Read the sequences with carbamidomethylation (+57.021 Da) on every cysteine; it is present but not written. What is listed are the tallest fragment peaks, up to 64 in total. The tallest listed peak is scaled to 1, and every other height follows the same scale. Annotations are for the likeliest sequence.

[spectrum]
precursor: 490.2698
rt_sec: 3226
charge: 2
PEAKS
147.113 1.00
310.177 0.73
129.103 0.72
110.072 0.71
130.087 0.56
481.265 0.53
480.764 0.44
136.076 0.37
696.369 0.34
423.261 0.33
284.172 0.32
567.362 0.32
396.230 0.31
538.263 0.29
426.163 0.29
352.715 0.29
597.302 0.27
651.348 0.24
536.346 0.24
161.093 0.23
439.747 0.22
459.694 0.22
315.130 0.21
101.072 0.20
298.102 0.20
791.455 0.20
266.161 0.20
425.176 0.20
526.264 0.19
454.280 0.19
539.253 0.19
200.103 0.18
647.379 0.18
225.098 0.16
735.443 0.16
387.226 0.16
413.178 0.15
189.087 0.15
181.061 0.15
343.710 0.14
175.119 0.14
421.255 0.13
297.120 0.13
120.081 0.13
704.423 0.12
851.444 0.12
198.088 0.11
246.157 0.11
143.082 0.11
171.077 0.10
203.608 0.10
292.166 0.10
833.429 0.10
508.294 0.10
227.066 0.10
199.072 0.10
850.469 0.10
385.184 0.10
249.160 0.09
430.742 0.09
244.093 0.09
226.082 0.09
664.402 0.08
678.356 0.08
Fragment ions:
147.11,y1
284.17,y2
454.28,y4
567.36,y5
704.42,y6
352.72,y6++
791.46,y7
396.23,y7++
439.75,y8++
189.09,b2
413.18,b4
526.26,b5
597.30,b6
696.37,b7
833.43,b8
129.10,y1-H2O
130.09,y1-NH3
266.16,y2-H2O
387.23,y7-H2O++
430.74,y8-H2O++
171.08,b2-H2O
198.09,b4-H2O++
678.36,b7-H2O
161.09,a2
385.18,a4
481.27,precursor-H2O++
225.10,int(SH)
421.26,int(HLAV)
110.07,imm(H)
Proposed sequence: TSSHLAVHK
Conf.: 99%
Alternatives: none
Modifications: none | Formula: C42H70N14O13 | Calculated monoisotopic mass: 978.5247 Da | Precursor error: +0.4 ppm | Intensity explained: 55% | Bonds covered: 8 of 8 | Termini: one end was not made by the enzyme
Probably mixed in: QDAQILYK/2 at m/z 489.77, with b2 244.09, y2 310.18, b3 315.13, y3 423.26, y4 536.35, y5 664.40, y6 735.44, y7 850.47

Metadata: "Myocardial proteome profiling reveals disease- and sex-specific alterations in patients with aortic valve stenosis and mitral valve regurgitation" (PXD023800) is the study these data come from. The sample originates from Homo sapiens. Conditions of this sample: run type: pooled QC; method: Q Exactive HF-X, label-free data-dependent acquisition, unfractionated. Cleavage enzyme: trypsin. The data were collected using HCD fragmentation.